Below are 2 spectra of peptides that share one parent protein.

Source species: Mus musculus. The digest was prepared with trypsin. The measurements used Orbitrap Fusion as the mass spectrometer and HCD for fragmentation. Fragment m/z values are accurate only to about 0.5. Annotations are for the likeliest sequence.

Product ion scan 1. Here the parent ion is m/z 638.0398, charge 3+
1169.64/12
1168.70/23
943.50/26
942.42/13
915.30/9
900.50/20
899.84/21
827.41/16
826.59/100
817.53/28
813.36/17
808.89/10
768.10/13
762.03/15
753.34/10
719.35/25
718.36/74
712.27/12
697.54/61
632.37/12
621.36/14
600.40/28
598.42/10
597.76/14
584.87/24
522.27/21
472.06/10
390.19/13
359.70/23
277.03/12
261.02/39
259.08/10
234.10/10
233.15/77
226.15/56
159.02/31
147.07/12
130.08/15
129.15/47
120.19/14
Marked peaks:
233.15 a2+
261.02 b2+
359.70 y6++
390.19 b3+
472.06 y8++
522.27 y4+
584.87 y10++
597.76 b10++
600.40 y15+++
621.36 y5+
632.37 prec-H2O+++
697.54 y12++
718.36 y6+
719.35 y6+ 13C
762.03 y13++
813.36 a7+
826.59 y14++
899.84 y15++
943.50 y8+
1168.70 y10+
1169.64 y10+ 13C
Assignment: LFEEPKPKPKPVLFSR [99%]

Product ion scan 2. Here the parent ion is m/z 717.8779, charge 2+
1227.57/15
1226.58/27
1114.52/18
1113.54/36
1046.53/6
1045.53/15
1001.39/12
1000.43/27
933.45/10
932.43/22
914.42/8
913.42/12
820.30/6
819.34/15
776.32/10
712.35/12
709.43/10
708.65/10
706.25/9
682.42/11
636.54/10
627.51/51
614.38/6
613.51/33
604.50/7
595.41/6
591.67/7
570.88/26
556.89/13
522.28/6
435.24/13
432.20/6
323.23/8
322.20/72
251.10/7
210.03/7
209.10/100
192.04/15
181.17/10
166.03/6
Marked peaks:
181.17 a2+
192.04 b2-NH3+
209.10 b2+
322.20 b3+
432.20 y3+
435.24 b4+
522.28 b5+
570.88 b10++
613.51 y10++
627.51 b11++
682.42 y11++
708.65 prec-H2O++
776.32 y6+
913.42 y7+
914.42 y7+ 13C
1000.43 y8+
1001.39 y8+ 13C
1113.54 y9+
1114.52 y9+ 13C
1226.58 y10+
1227.57 y10+ 13C
Assignment: AHILSHKESHLY [99%]

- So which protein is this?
  FERM, ARHGEF and pleckstrin domain-containing protein 1 (Farp1, F8VPU2).

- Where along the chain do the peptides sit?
  LFEEPKPKPKPVLFSR (318-333), AHILSHKESHLY (1037-1048).

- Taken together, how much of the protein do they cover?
  Coverage by residue: 28 of 1048 (3%).